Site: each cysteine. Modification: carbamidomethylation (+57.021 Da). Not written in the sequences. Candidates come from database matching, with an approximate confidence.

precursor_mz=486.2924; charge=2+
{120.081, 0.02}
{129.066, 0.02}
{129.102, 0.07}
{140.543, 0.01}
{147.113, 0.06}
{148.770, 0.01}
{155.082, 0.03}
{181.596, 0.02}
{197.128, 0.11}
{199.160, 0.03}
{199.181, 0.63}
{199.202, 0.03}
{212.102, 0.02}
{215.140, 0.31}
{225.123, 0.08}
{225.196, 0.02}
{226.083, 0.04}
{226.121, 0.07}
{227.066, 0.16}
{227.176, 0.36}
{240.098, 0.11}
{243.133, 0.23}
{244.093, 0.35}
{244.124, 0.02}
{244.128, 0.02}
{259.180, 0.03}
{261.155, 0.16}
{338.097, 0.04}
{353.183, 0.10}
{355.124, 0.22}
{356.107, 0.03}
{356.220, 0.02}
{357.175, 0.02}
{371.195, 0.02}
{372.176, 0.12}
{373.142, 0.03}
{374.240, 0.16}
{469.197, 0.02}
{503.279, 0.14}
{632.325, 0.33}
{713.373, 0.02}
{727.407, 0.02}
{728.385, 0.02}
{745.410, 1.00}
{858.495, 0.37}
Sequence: ILIEELNK
Conf.: 65%
Other possibilities: ILLEELNK (35%)
Observed mass: 970.570 Da
Annotation (top candidate):
y1-H2O	129.102
y1	147.113
a2	199.181
internal IE-CO	215.140
internal IE-H2O	225.123
b2	227.176
internal IE	243.133
y2-NH3	244.128
y2	261.155
internal LIE	356.220
internal ELN	357.175
internal IEE	372.176
y3	374.240
y4	503.279
y5	632.325
y6-H2O	727.407
y6-NH3	728.385
y6	745.410
y7	858.495

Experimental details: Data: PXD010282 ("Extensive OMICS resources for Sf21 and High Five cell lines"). Species in the dataset: Spodoptera frugiperda and Trichoplusia ni. Sample details: strain: High Five; material: cells; extract: tryptic peptides, high pH reversed-phase prefractionated; method: MaxQuant Andromeda peak list, HCD FTMS. enzyme=trypsin. Note that fragments of known charge are reported as if singly charged.